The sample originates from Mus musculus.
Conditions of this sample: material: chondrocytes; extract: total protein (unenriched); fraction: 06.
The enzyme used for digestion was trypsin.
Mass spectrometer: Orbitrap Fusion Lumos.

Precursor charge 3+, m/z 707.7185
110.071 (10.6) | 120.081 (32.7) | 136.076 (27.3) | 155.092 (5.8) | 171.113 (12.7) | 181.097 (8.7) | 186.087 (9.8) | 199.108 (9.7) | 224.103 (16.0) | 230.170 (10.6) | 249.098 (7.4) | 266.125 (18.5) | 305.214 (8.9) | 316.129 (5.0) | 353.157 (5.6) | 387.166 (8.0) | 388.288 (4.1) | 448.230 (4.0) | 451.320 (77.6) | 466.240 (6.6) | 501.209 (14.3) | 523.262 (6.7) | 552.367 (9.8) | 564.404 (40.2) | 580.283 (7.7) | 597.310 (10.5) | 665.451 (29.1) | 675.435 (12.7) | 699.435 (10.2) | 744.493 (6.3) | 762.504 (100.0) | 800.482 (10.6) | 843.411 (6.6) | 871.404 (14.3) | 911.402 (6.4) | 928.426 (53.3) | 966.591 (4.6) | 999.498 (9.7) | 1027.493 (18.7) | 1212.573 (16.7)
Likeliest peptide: HQSLGGQYGVQGFPTIK(tmtpro) (99%)
PTMs: a TMTpro tag on K17 | Calculated monoisotopic mass: 2120.1339 Da | Explained intensity: 83% | Backbone bonds with an ion: 14 of 16 | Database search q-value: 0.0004 | Protein's organism: Mus musculus | Order not shown by the fragments: H1-Q2, Q7-Y8
Fragment ions: 451.320 = y1 | 564.404 = y2 | 665.451 = y3 | 762.504 = y4 | 966.591 = y6 | 266.125 = b2 | 353.157 = b3 | 466.240 = b4 | 523.262 = b5 | 580.283 = b6 | 871.404 = b8 | 928.426 = b9 | 1027.493 = b10 | 1212.573 = b12 | 744.493 = y4-H2O | 249.098 = b2-NH3 | 448.230 = b4-H2O | 911.402 = b9-NH3 | 843.411 = a8 | 999.498 = a10 | 171.113 = internal LG | 181.097 = internal PT-H2O | 186.087 = internal GQ | 199.108 = internal PT | 110.071 = H immonium | 120.081 = F immonium | 136.076 = Y immonium | 305.214 = cleaved tag